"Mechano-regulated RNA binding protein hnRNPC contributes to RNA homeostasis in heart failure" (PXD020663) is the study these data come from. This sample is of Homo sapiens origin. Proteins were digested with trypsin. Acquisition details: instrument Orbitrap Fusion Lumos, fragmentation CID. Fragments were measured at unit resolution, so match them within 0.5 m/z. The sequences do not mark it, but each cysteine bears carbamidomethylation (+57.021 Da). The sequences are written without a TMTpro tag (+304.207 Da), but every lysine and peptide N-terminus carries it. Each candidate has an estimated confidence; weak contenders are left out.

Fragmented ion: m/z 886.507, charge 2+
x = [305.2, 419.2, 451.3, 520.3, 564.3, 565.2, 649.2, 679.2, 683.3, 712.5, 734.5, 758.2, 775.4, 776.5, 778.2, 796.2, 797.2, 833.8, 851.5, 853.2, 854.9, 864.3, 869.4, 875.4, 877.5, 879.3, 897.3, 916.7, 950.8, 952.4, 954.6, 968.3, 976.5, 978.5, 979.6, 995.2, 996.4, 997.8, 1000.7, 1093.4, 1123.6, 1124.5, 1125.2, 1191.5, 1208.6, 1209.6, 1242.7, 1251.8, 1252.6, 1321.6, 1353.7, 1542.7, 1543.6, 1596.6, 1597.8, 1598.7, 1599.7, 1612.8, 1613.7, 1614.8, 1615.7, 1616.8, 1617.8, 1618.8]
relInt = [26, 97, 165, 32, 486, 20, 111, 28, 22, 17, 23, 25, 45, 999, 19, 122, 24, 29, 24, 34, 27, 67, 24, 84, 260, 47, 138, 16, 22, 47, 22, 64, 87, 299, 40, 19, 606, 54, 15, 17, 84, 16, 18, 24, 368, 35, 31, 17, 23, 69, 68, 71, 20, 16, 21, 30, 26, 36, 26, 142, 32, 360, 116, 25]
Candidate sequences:
1. NTEFTVPDLK (99%)
Monoisotopic mass: 1771.0013 Da | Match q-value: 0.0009 | Source protein: Titin (TTN, Q8WZ42) | Organism: Homo sapiens | Observed mass: 1770.999 Da | Residues the ladder does not order: none
Explained peaks: b1 (419.2), y1 (451.3), b2 (520.3), y2 (564.3), y2 M+1 (565.2), b3 (649.2), y4 (776.5), b4 (796.2), b4 M+1 (797.2), a5 (869.4), y5 (875.4), precursor-18^2 (877.5), b5-18 (879.3), b5 (897.3), y6 (976.5), b6-18 (978.5), b6-18 M+1 (979.6), b6 (996.4), b7 (1093.4), y7 (1123.6), y7 M+1 (1124.5), b8-17 (1191.5), b8 (1208.6), b8 M+1 (1209.6), y8 (1252.6), b9 (1321.6), y9 (1353.7)